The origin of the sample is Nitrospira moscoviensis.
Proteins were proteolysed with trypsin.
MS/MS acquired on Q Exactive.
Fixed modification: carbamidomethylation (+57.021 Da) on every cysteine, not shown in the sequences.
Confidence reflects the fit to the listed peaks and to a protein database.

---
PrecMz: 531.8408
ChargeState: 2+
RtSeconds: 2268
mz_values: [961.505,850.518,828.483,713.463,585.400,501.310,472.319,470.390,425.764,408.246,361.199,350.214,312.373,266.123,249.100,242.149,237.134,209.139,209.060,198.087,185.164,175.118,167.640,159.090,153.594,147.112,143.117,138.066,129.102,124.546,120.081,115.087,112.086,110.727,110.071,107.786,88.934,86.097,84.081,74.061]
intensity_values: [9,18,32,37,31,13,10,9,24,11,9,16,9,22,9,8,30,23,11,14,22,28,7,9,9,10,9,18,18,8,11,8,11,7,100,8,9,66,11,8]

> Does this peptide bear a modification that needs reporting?
No modifications to list.

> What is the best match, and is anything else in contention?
{"LVHQLLLAR": 0.99}

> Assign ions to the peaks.
* 175.12 = y1+
* 472.32 = y4+
* 585.40 = y5+
* 713.46 = y6+
* 850.52 = y7+
* 425.76 = y7++
* 350.21 = b3+
* 185.16 = a2+
* 209.14 = int(VH-CO)
* 237.13 = int(VH)
* 242.15 = int(QL)
* 266.12 = int(HQ)
* 86.10 = imm. L/I
* 110.07 = imm. H
* 112.09 = imm. R-NH3

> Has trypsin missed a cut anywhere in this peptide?
No, none.

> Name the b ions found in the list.
b3.

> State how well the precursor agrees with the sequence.
Theory gives m/z 531.8428; the error is then -3.7 ppm.

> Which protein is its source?
L-lysine 2,3-aminomutase (kamA, A0A0K2GHN2), residues 252 to 260.